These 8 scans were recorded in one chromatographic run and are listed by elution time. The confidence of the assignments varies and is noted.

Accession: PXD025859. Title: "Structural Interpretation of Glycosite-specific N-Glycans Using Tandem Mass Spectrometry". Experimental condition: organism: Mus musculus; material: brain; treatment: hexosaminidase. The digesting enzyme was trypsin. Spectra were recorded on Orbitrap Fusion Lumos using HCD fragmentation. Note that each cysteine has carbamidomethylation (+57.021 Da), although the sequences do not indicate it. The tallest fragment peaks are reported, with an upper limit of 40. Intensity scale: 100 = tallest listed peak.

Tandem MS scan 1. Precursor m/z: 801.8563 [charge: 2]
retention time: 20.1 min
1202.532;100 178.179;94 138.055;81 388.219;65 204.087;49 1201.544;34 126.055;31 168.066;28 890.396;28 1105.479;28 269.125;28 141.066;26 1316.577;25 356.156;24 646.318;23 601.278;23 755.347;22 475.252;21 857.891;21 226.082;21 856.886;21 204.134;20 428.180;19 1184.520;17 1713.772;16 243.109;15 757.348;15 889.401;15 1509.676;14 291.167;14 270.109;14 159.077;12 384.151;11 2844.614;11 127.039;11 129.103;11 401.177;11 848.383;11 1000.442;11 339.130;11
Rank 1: GTQNPSQ[Deamidated]DQGNSPSGK
Estimated confidence: high
Close rivals: GTQNPSQDQ[Deamidated]GNSPSGK [very low]
Modifications: deamidation on Q7
Calculated mass: 1601.6918 Da
Cleavages seen: 10 of 15
Precursor neutral mass: 1601.698 Da
Peak labels (first sequence):
m/z 204.134: y2
m/z 291.167: y3
m/z 388.219: y4
m/z 475.252: y5
m/z 646.318: y7
m/z 889.401: y9
m/z 1105.479: y11
m/z 1202.532: y12
m/z 1316.577: y13
m/z 159.077: b2
m/z 401.177: b4
m/z 129.103: y1-H2O
m/z 757.348: y8-NH3
m/z 1000.442: y10-H2O
m/z 1184.520: y12-H2O
m/z 141.066: b2-H2O
m/z 269.125: b3-H2O
m/z 270.109: b3-NH3
m/z 384.151: b4-NH3
m/z 243.109: int(QN)
m/z 356.156: int(GNSP)
m/z 428.180: int(NPSQ[Deamidated])

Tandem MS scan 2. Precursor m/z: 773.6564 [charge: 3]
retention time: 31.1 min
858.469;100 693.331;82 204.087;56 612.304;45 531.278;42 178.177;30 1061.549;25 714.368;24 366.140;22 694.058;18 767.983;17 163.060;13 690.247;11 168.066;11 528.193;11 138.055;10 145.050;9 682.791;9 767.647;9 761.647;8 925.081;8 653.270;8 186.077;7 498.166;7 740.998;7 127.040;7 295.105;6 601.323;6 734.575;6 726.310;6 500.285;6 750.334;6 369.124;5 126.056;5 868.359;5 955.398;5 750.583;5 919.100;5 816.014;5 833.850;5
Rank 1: MLHRDSTIS[Phospho]NESSQSCSSGR
Estimated confidence: very low
Close rivals: MLHRDS[Phospho]TISNESSQSCSSGR [very low]; MLHRDST[Phospho]ISNESSQSCSSGR [very low]
Precursor neutral mass: 2317.947 Da
Peak labels (first sequence):
m/z 653.270: y6
m/z 868.359: y8
m/z 955.398: y9
m/z 682.791: b11^2
m/z 726.310: b12^2
m/z 833.850: b14^2
m/z 740.998: prec-H3PO4^3
m/z 767.647: prec-H2O^3
m/z 767.983: prec-NH3^3

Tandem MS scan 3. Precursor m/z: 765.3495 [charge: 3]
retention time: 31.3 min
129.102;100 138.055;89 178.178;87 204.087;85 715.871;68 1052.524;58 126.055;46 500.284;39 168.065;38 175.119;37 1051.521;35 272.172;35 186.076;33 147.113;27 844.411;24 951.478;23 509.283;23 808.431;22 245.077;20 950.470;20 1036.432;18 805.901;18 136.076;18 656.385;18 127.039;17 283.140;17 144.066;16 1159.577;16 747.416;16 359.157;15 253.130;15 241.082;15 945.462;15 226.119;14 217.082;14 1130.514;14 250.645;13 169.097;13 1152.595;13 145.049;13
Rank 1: RTCQGAAVTGQQCEGTGEEVR
Estimated confidence: low
Precursor neutral mass: 2293.027 Da
Peak labels:
m/z 175.119: y1
m/z 1036.432: y9
m/z 844.411: b8
m/z 945.462: b9

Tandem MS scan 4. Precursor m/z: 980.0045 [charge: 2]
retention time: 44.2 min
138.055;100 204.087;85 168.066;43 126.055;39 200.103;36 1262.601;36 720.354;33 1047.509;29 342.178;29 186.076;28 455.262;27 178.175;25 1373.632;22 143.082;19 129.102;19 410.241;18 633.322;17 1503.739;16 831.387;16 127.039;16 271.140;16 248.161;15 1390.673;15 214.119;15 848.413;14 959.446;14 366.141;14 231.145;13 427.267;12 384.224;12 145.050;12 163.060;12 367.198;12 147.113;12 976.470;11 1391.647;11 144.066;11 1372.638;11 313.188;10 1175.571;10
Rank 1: AAAQLLQSQAQQSGAQQ[Deamidated]TK with an M+1 precursor
Estimated confidence: high
Modifications: deamidation on Q17
Calculated mass: 1956.9865 Da
Cleavages seen: 13 of 18
Precursor neutral mass: 1957.994 Da (M+1 peak)
Peak labels:
m/z 147.113: y1
m/z 248.161: y2
m/z 633.322: y6
m/z 720.354: y7
m/z 848.413: y8
m/z 976.470: y9
m/z 1047.509: y10
m/z 1175.571: y11
m/z 1262.601: y12
m/z 1503.739: y14
m/z 143.082: b2
m/z 214.119: b3
m/z 342.178: b4
m/z 455.262: b5
m/z 129.102: y1-H2O
m/z 831.387: y8-NH3
m/z 959.446: y9-NH3
m/z 1372.638: y13-H2O
m/z 1373.632: y13-NH3
m/z 427.267: a5
m/z 271.140: int(AAQ)
m/z 313.188: int(AQL)
m/z 384.224: int(AAQL)

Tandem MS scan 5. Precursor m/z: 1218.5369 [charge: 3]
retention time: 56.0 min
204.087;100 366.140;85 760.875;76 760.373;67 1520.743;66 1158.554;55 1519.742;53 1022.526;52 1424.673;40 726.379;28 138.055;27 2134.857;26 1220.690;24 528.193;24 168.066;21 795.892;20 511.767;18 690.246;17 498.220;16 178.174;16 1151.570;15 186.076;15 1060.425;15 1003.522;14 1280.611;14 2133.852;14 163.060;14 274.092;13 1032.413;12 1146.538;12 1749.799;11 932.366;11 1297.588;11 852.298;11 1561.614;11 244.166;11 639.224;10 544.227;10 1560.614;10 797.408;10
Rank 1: AEDEVMEGAQGGEDAATGDSAAAPAAEEPQAPAENAPK with an M+1 precursor
Estimated confidence: high
Modifications: none
Calculated mass: 3651.5755 Da
Cleavages seen: 12 of 37
Precursor neutral mass: 3652.589 Da (M+1 peak)
Peak labels:
m/z 244.166: y2
m/z 726.379: y7
m/z 797.408: y8
m/z 1022.526: y10
m/z 511.767: y10^2
m/z 1151.570: y11
m/z 1280.611: y12
m/z 1519.742: y15
m/z 760.373: y15^2
m/z 795.892: y16^2
m/z 544.227: b5
m/z 932.366: b9
m/z 1060.425: b10
m/z 1560.614: b16
m/z 2133.852: b23
m/z 498.220: int(PAAEE)
m/z 760.875: y15^2 iso1
m/z 1520.743: y15 iso1
m/z 1561.614: b16 iso1
m/z 2134.857: b23 iso1

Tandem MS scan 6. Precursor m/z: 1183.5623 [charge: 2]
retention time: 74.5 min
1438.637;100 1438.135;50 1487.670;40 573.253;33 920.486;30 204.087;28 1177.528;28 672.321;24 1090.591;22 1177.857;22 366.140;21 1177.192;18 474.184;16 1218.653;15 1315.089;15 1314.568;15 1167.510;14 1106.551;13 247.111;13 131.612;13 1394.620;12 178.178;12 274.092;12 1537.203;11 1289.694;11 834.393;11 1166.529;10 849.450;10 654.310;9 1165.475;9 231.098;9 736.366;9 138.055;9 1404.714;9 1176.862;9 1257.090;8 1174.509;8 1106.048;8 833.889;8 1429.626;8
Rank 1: NSNSHSSTFDAGAGIALNDNFVK
Estimated confidence: high
Modifications: none
Calculated mass: 2365.0935 Da
Cleavages seen: 7 of 22
Precursor neutral mass: 2365.110 Da
Peak labels:
m/z 736.366: y6
m/z 849.450: y7
m/z 920.486: y8
m/z 1090.591: y10
m/z 1218.653: y12
m/z 1289.694: y13
m/z 1404.714: y14

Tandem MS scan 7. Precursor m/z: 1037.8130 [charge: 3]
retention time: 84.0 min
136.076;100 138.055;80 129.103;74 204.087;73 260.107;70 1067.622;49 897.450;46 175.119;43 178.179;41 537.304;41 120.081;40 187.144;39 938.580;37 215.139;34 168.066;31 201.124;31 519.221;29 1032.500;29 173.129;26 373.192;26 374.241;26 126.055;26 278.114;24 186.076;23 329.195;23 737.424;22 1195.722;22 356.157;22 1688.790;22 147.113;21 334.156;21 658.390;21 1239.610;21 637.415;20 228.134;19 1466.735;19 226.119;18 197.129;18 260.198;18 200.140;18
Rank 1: VMTCAYAPSGNYVACGGLDNICSIYNLK
Estimated confidence: high
Modifications: only the fixed ones
Calculated mass: 3110.3970 Da
Cleavages seen: 8 of 27
Precursor neutral mass: 3110.417 Da
Peak labels:
m/z 147.113: y1
m/z 260.198: y2
m/z 374.241: y3
m/z 537.304: y4
m/z 737.424: y6
m/z 897.450: y7
m/z 1239.610: y10
m/z 1466.735: y13
m/z 129.103: y1-H2O
m/z 228.134: int(GGL)
m/z 356.157: int(PSGN)
m/z 519.221: int(PSGNY)
m/z 136.076: imm(Y)

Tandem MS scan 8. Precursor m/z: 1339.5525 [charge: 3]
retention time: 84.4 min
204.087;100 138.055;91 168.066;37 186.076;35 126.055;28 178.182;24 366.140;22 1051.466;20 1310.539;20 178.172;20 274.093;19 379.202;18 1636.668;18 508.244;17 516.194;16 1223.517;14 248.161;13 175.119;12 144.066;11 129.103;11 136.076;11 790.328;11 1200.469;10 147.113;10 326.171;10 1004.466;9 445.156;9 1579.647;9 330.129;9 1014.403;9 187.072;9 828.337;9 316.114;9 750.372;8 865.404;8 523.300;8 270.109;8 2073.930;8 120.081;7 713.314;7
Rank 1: DAEEALDSFGGAP[Oxidation]LDNSADDADADGPGDSGDGEDELEMTK with an M+2 precursor
Estimated confidence: high
Modifications: oxidation on P13
Calculated mass: 4013.5876 Da
Cleavages seen: 15 of 39
Precursor neutral mass: 4015.636 Da (M+2 peak)
Peak labels:
m/z 147.113: y1
m/z 248.161: y2
m/z 379.202: y3
m/z 508.244: y4
m/z 750.372: y6
m/z 865.404: y7
m/z 1051.466: y9
m/z 1223.517: y11
m/z 1310.539: y12
m/z 1579.647: y15
m/z 790.328: y15^2
m/z 1636.668: y16
m/z 187.072: b2
m/z 316.114: b3
m/z 445.156: b4
m/z 516.194: b5
m/z 129.103: y1-H2O
m/z 270.109: int(DGP)
m/z 330.129: int(AEE)
m/z 120.081: imm(F)